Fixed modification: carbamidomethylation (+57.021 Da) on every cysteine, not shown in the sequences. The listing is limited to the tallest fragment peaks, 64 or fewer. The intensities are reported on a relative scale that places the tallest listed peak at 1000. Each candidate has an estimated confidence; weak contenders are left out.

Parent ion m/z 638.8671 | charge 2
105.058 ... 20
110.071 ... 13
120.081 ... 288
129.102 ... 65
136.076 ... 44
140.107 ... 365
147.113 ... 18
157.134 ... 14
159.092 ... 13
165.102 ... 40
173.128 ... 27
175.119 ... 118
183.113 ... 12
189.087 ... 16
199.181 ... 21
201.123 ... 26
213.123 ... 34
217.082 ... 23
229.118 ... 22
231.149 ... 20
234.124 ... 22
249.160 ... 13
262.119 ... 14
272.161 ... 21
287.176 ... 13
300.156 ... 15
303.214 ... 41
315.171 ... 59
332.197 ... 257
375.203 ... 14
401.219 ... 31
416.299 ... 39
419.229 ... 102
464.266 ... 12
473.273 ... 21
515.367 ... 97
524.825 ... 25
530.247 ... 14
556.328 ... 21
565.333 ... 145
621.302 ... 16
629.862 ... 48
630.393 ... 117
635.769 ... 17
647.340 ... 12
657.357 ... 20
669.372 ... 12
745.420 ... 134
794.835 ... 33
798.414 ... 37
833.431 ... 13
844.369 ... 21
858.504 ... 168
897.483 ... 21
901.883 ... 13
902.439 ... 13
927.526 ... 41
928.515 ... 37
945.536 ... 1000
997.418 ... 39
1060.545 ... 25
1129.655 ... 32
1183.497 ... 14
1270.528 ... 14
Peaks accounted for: 175.119 = y1 +R; 303.214 = y2 +K; 416.299 = y3 +I; 515.367 = y4 +V; 630.393 = y5 +D; 745.420 = y6 +D; 858.504 = y7 +L; 945.536 = y8 +S; 473.273 = y8(2+); 1129.655 = y9 +K(+56.03); 565.333 = y9(2+); 332.197 = b2 +FK(+56.03); 419.229 = b3 +S; 647.340 = b5 +LD; 927.526 = y8-H2O; 928.515 = y8-NH3; 464.266 = y8-H2O(2+); 556.328 = y9-H2O(2+); 315.171 = b2-NH3; 401.219 = b3-H2O; 629.862 = precursor-H2O(2+); 173.128 = internal SL-CO; 183.113 = internal SL-H2O; 201.123 = internal SL; 229.118 = internal LD; 272.161 = internal K(+56.03)S; 120.081 = immonium F
Match: FK(+56.03)SLDDVIKR
Probability: 90%
Chemical formula: C58H97N15O17 | Theoretical neutral mass: 1275.7187 Da | Species: Homo sapiens

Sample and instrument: Species listed for the study: Escherichia coli and Homo sapiens. Sample details: strain: A549; material: cells; treatment: no fixation; dose: 1 mM labeling reagent; time: 30 min labeling; medium: Ham's F-12K with 10% FBS. Protease for the digest: trypsin. Note that the data were acquired on Orbitrap Eclipse with HCD fragmentation.